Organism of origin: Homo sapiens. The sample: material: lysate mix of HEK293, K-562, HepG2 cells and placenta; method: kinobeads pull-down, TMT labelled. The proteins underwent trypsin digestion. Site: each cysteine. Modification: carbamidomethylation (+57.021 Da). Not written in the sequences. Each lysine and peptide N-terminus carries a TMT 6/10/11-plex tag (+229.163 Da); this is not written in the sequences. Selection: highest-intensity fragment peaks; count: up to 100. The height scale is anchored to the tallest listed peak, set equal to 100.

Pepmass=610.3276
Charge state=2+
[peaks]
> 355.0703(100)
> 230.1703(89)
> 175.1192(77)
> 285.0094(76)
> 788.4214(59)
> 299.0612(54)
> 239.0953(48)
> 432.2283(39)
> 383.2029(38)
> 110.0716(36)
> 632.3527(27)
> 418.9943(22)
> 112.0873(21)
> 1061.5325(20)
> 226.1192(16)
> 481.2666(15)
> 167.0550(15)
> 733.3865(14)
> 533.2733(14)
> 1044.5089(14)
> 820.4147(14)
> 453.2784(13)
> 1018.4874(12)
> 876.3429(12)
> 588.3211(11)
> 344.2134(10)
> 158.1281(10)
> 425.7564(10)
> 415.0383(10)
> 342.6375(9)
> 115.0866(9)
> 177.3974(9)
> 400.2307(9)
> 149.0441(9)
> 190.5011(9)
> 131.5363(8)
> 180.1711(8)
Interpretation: SDTVTSPQR (confident)
Formula: C47[13C]4H87N14[15N]O19; Theoretical neutral mass: 1218.6407 Da; Share of listed intensity explained: 43%; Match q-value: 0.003; Source protein: Proto-oncogene tyrosine-protein kinase Src (SRC, P12931); Position in protein: 70-78; Organism: Homo sapiens; Measured neutral mass: 1218.641 Da; Cleavage: one end was not made by the enzyme
What each peak is:
- 230.1703: intact tag
- 175.1192: y_1
- 788.4214: y_7
- 432.2283: b_2
- 383.2029: y_3-NH3
- 632.3527: b_4
- 112.0873: imm. R-NH3
- 733.3865: b_5
- 533.2733: b_3
- 820.4147: b_6
- 588.3211: y_5
- 400.2307: y_3